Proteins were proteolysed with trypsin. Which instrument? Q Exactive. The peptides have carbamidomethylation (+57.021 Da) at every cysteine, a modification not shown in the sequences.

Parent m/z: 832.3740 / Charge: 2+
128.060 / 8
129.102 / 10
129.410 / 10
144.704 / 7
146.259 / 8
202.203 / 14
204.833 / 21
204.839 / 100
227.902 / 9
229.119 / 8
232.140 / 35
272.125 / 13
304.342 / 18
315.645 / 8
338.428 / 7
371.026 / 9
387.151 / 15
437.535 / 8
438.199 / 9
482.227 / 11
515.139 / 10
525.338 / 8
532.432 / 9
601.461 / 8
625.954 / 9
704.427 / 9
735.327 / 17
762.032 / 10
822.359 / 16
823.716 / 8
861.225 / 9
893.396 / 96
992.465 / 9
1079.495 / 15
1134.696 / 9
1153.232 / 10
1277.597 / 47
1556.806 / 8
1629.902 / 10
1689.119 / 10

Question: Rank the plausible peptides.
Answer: DGVDPTSVASTASEDGR (99%)

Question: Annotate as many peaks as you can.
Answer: 893.396 y9, 1277.597 y13, 232.140 y2, 735.327 y7, 822.359 y8, 387.151 b4, 1079.495 y11, 272.125 b3, 438.199 y9-H2O++, 992.465 y10